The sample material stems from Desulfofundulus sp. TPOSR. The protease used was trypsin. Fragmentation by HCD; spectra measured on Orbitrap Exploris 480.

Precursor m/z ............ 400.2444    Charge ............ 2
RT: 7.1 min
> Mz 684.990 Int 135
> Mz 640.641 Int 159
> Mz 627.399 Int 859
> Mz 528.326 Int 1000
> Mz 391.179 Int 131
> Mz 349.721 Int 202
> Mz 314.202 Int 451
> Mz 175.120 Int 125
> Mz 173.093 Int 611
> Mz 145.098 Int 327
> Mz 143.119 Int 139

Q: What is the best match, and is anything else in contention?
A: TAVGKAPR (0.99)

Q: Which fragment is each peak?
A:
y1 175.120
y5 528.326
y6 627.399
y6++ 314.202
y7++ 349.721
b2 173.093
a2 145.098